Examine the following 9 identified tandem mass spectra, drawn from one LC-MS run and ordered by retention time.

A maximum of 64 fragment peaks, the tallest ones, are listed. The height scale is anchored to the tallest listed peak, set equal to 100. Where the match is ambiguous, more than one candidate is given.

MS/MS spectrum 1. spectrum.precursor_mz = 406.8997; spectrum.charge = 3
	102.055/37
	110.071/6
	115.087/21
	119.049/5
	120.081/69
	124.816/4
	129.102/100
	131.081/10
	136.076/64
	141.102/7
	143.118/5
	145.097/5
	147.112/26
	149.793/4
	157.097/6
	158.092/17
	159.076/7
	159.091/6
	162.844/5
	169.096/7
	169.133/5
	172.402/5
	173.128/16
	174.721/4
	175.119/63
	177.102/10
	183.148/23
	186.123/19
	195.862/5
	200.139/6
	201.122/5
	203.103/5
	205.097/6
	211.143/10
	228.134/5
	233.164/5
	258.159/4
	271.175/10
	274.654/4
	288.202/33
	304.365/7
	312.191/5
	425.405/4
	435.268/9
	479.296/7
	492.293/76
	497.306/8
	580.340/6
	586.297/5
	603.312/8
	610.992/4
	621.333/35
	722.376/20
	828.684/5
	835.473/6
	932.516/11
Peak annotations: 175.119 -> y1, 288.202 -> y2, 435.268 -> y3, 492.293 -> y4, 621.333 -> y5, 722.376 -> y6, 835.473 -> y7, 932.516 -> y8, 159.076 -> b2, 497.306 -> b5, 158.092 -> y1-NH3, 271.175 -> y2-NH3, 479.296 -> b5-H2O, 580.340 -> b6-H2O, 131.081 -> a2, 177.102 -> internal GF-CO, 183.148 -> internal PL-CO, 186.123 -> internal GK, 205.097 -> internal GF, 211.143 -> internal PL, 312.191 -> internal PLT, 102.055 -> imm E, 120.081 -> imm F
Best hit: TGKPLTEGFLR
Match probability: 0.99
Precursor neutral mass: 1217.677 Da

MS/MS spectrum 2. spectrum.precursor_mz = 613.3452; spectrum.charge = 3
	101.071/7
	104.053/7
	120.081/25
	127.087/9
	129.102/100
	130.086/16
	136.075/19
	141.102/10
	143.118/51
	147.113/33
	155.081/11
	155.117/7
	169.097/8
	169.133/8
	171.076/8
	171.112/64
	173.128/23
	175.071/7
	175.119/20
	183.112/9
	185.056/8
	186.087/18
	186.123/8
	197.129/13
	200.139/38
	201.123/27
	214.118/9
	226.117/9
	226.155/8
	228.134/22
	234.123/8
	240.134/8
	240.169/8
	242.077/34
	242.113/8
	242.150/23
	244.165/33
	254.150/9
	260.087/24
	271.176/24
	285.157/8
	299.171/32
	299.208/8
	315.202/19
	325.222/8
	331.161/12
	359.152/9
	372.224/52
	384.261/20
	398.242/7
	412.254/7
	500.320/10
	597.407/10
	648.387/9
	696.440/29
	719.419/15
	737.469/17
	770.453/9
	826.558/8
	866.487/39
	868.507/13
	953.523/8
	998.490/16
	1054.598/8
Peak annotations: 147.113 -> y1, 372.224 -> y4, 500.320 -> y5, 696.440 -> y7, 171.112 -> b2, 242.150 -> b3, 299.171 -> b4, 412.254 -> b5, 129.102 -> y1-H2O, 130.086 -> y1-NH3, 200.139 -> y2-H2O, 201.123 -> y2-NH3, 143.118 -> a2, 271.176 -> a4, 384.261 -> a5, 186.087 -> internal GAG, 214.118 -> internal VGG, 226.117 -> internal PGA, 228.134 -> internal GGI, 325.222 -> internal PVK, 101.071 -> imm Q, 104.053 -> imm M
Best hit: LGAGIVGGIEQM[+15.9949]PVKPGAK
Match probability: 0.90
Precursor neutral mass: 1837.014 Da

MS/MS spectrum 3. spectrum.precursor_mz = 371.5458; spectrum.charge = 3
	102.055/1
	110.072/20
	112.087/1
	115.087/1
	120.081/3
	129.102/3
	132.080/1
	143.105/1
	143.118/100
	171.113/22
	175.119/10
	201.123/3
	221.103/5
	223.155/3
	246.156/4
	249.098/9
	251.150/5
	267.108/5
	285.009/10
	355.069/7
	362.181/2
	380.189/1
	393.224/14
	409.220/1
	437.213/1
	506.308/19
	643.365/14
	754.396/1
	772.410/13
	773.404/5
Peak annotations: 175.119 -> y1, 246.156 -> y2, 393.224 -> y3, 506.308 -> y4, 643.365 -> y5, 772.410 -> y6, 171.113 -> b2, 754.396 -> y6-H2O, 143.118 -> a2, 223.155 -> internal HL-CO, 249.098 -> internal EH-H2O, 251.150 -> internal HL, 267.108 -> internal EH, 362.181 -> internal EHL-H2O, 380.189 -> internal EHL, 437.213 -> internal AVEH, 102.055 -> imm E, 110.072 -> imm H, 112.087 -> imm R-NH3, 120.081 -> imm F
Best hit: GLAVEHLFAR
Match probability: 0.99
Precursor neutral mass: 1111.616 Da

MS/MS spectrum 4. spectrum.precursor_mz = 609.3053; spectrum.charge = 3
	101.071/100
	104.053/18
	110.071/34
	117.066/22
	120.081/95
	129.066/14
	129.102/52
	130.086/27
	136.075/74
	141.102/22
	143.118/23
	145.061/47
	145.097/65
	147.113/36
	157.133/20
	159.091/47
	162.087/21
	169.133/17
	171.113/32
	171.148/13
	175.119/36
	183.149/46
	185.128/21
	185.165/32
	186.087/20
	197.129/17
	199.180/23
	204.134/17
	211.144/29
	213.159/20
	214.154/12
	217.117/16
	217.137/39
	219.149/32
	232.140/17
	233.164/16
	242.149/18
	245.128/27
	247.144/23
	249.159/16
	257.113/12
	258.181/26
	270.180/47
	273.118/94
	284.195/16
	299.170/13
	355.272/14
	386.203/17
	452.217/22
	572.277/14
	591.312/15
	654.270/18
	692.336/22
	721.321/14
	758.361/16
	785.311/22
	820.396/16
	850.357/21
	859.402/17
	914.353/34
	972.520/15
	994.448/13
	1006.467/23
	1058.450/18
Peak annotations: 147.113 -> y1, 204.134 -> y2, 452.217 -> y4, 654.270 -> y6, 1058.450 -> y9, 145.061 -> b2, 273.118 -> b3, 386.203 -> b4, 129.102 -> y1-H2O, 130.086 -> y1-NH3, 994.448 -> y9-CH4SO, 117.066 -> a2, 245.128 -> a3, 270.180 -> internal IVG, 284.195 -> internal GIL, 299.170 -> internal GQI, 355.272 -> internal ILK, 101.071 -> imm Q, 104.053 -> imm M
Best hit: SGQIVGILKEM[+15.9949]SDTM[+15.9949]GK
Match probability: 0.99
Precursor neutral mass: 1824.894 Da

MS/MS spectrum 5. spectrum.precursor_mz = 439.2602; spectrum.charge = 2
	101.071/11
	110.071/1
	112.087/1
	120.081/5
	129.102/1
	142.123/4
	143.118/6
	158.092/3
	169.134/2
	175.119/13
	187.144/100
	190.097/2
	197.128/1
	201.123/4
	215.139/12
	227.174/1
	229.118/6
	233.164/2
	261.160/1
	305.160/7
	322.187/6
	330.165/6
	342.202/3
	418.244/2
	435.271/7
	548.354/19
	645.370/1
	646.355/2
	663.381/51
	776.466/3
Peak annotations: 175.119 -> y1, 322.187 -> y2, 435.271 -> y3, 548.354 -> y4, 663.381 -> y5, 776.466 -> y6, 215.139 -> b2, 330.165 -> b3, 158.092 -> y1-NH3, 305.160 -> y2-NH3, 418.244 -> y3-NH3, 645.370 -> y5-H2O, 646.355 -> y5-NH3, 197.128 -> b2-H2O, 187.144 -> a2, 201.123 -> internal LD-CO, 227.174 -> internal LL, 229.118 -> internal LD, 233.164 -> internal LF-CO, 261.160 -> internal LF, 342.202 -> internal LDL, 112.087 -> imm R-NH3, 120.081 -> imm F
Best hit: TLDLLFR
Match probability: 0.95
Other possibilities: TIDLLFR (0.05)
Precursor neutral mass: 876.506 Da

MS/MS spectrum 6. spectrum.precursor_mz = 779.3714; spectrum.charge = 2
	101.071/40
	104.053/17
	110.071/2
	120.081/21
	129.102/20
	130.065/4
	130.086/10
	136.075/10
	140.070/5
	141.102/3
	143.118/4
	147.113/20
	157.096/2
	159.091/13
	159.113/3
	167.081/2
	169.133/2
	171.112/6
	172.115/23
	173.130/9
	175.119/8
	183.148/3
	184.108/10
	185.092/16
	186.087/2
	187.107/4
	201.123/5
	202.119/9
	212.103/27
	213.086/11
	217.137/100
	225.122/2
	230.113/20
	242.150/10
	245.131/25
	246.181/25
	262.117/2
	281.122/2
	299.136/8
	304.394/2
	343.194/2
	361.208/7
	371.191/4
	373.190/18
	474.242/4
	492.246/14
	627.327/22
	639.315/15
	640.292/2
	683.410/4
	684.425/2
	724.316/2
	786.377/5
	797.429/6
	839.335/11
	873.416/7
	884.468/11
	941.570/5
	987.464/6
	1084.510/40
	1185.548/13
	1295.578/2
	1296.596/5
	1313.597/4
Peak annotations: 147.113 -> y1, 246.181 -> y2, 361.208 -> y3, 492.246 -> y4, 639.315 -> y5, 786.377 -> y6, 873.416 -> y7, 987.464 -> y8, 1084.510 -> y9, 1185.548 -> y10, 245.131 -> b2, 373.190 -> b3, 474.242 -> b4, 129.102 -> y1-H2O, 130.086 -> y1-NH3, 343.194 -> y3-H2O, 1296.596 -> y11-NH3, 217.137 -> a2, 184.108 -> internal PN-CO, 202.119 -> internal QT-CO, 212.103 -> internal PN, 230.113 -> internal QT, 242.150 -> internal IQ, 281.122 -> internal PNS-H2O, 299.136 -> internal PNS, 101.071 -> imm Q, 104.053 -> imm M, 120.081 -> imm F
Best hit: MIQTPNSFFMDVK
Match probability: 0.90
Precursor neutral mass: 1556.728 Da

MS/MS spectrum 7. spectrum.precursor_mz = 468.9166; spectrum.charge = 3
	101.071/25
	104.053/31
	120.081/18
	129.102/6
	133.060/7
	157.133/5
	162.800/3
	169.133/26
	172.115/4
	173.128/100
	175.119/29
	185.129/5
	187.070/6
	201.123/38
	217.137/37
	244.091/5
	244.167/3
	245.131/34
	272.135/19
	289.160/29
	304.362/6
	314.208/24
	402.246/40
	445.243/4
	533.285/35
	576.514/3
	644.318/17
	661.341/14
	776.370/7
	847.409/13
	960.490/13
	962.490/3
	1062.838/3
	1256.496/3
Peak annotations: 175.119 -> y1, 289.160 -> y2, 402.246 -> y3, 533.285 -> y4, 661.341 -> y5, 776.370 -> y6, 847.409 -> y7, 960.490 -> y8, 201.123 -> b2, 314.208 -> b3, 445.243 -> b4, 272.135 -> y2-NH3, 644.318 -> y5-NH3, 173.128 -> a2, 157.133 -> internal LA-CO, 185.129 -> internal LA, 187.070 -> internal AD, 217.137 -> internal LM-CO, 244.091 -> internal DQ, 245.131 -> internal LM, 101.071 -> imm Q, 104.053 -> imm M
Best hit: TVLMLADQMINR
Match probability: 0.99
Precursor neutral mass: 1403.728 Da

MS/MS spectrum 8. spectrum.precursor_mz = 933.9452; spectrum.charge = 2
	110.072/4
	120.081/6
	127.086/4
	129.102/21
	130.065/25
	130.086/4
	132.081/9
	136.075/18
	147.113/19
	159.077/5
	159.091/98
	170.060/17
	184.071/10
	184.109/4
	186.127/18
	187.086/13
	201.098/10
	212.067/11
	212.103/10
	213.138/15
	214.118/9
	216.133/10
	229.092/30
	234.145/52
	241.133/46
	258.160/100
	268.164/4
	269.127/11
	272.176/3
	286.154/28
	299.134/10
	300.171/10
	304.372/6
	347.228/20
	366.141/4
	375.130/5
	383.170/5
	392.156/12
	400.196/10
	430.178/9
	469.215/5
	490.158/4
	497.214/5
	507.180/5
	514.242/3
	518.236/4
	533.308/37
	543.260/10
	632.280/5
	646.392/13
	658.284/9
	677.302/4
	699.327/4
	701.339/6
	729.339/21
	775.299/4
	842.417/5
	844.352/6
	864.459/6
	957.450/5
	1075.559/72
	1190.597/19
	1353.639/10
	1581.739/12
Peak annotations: 147.113 -> y1, 234.145 -> y2, 347.228 -> y3, 533.308 -> y4, 646.392 -> y5, 864.459 -> y7, 1075.559 -> y9, 1190.597 -> y10, 1353.639 -> y11, 1581.739 -> y13, 286.154 -> b2, 400.196 -> b3, 514.242 -> b4, 677.302 -> b5, 129.102 -> y1-H2O, 130.086 -> y1-NH3, 216.133 -> y2-H2O, 383.170 -> b3-NH3, 497.214 -> b4-NH3, 775.299 -> b6-NH3, 258.160 -> a2, 184.109 -> internal PN-CO, 201.098 -> internal NN-CO, 212.103 -> internal PN, 214.118 -> internal VN, 229.092 -> internal NN, 272.176 -> internal LW-CO, 299.134 -> internal PNS, 300.171 -> internal LW, 392.156 -> internal NNY, 430.178 -> internal PNSM, 507.180 -> internal NNYD, 543.260 -> internal PNSML, 729.339 -> internal PNSMLW, 136.075 -> imm Y, 159.091 -> imm W
Best hit: WVNNYDPNSMLWISK
Match probability: 0.99
Precursor neutral mass: 1865.876 Da

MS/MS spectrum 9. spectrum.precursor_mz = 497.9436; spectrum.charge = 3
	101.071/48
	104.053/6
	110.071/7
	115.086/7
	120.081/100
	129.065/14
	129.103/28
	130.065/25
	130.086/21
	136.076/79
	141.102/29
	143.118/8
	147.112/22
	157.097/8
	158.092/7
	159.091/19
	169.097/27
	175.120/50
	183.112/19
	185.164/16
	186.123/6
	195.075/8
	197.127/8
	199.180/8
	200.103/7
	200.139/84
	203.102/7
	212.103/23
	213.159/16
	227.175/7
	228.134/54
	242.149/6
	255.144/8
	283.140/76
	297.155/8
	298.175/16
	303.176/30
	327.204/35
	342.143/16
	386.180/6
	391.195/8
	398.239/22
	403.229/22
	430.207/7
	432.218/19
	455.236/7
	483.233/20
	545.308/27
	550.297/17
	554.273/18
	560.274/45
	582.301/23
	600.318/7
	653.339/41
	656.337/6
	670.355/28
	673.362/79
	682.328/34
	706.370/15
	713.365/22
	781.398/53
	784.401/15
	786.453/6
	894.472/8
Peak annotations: 175.120 -> y1, 303.176 -> y2, 432.218 -> y3, 560.274 -> y4, 673.362 -> y5, 786.453 -> y6, 203.102 -> b2, 706.370 -> b6, 158.092 -> y1-NH3, 656.337 -> y5-NH3, 298.175 -> b3-H2O, 391.195 -> internal LNY, 101.071 -> imm Q, 136.076 -> imm Y
Best hit: TTLLNYILQEQR
Match probability: 0.99
Precursor neutral mass: 1490.809 Da

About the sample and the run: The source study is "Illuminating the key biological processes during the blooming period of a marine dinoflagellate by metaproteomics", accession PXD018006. Species sampled: Prorocentrum donghaiense. Sample details: material: cells (field phytoplankton); setting: coastal sea, dinoflagellate bloom area; extract: tryptic peptides, high-pH reversed-phase fraction. Enzyme: trypsin. Instrument = Q Exactive HF; fragmentation = HCD.